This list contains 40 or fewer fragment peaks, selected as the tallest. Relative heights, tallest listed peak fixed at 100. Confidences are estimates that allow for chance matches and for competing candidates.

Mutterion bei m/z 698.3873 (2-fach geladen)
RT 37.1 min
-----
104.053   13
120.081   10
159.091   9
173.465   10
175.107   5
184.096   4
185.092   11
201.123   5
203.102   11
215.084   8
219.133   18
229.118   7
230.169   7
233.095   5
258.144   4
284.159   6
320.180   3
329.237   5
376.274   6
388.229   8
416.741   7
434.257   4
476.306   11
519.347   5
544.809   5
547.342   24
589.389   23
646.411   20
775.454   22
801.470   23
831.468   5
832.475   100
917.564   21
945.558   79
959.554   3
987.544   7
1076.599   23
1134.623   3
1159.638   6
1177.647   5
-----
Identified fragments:
| m/z | ion |
|---|---|
| 104.053 | Imm-M |
| 120.081 | Imm-F |
| 175.107 | internal-TT-CO |
| 185.092 | internal-TT-H2O |
| 201.123 | y2-H2O |
| 203.102 | internal-TT |
| 215.084 | internal-MT-H2O |
| 219.133 | y2 |
| 229.118 | internal-VE |
| 230.169 | whole tag |
| 233.095 | internal-MT |
| 320.180 | y3 |
| 434.257 | b2 |
| 519.347 | a3 |
| 547.342 | b3 |
| 646.411 | b4 |
| 775.454 | b5 |
| 832.475 | b6 |
| 917.564 | a7 |
| 945.558 | b7 |
| 1076.599 | b8 |
| 1159.638 | b9-H2O |
| 1177.647 | b9 |
Best candidate: [+229.1629]-FGIVEGLMTTV
ID confidence: 99%
PTMs: a TMT 6/10/11-plex tag on the N-terminus
Monoisotopic mass: 1394.7682 Da
Protein match: Glyceraldehyde-3-phosphate dehydrogenase (CTHT_0004880, G0RXZ8)
Observed mass: 1394.760 Da
Stretches of unproven order: F1-G2, T10-V11

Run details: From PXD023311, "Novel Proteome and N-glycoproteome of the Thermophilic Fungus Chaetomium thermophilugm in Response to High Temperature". Source species: Thermochaetoides thermophila. Protease used: trypsin. Mass spectrometer: Q Exactive Plus. Fragmentation method: HCD.